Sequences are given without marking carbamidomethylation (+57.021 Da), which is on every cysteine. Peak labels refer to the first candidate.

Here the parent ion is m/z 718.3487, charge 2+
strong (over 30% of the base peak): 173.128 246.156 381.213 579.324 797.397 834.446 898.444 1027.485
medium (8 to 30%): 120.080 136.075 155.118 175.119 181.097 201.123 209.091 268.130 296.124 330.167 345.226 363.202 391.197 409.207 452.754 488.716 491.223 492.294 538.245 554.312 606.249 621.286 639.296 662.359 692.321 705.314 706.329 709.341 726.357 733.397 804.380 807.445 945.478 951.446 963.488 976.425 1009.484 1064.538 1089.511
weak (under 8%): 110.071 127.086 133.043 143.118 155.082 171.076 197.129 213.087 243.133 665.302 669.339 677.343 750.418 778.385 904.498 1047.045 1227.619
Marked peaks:
175.119  y1
246.156  y2
345.226  y3
492.294  y4
579.324  y5
726.357  y6
797.397  y7
898.444  y8
1027.485  y9
209.091  b2
296.124  b3
409.207  b4
538.245  b5
639.296  b6
662.359  y6-64
733.397  y7-64
834.446  y8-64
963.488  y9-64
1009.484  y9-18
391.197  b4-18
621.286  b6-18
692.321  b7-18
181.097  a2
268.130  a3
381.213  a4
709.341  precursor-18^2
173.128  int. SL-28
201.123  int. SL
243.133  int. LE
330.167  int. SLE
120.080  imm F
Ranking:
1. (-17.03)-QPSLETAM(+15.99)SFVAR (confidence 99%)
Chemical formula: C62H98N16O21S | Error: +1.1 ppm | Explained intensity: 70% | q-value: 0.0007 | Observed mass: 1434.683 Da | Residues the ladder does not order: Q1-P2

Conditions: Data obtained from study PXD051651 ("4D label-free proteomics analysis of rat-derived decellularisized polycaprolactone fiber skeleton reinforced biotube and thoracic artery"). Sample organism: Rattus norvegicus. Decellularized scaffolds trypsin-digested; peptides separated on EASY-nLC 1000 nano-UHPLC, NSI ionization, analysed label-free (4D) on Orbitrap Exploris 480. Cleaved with trypsin. Fragmentation type: HCD.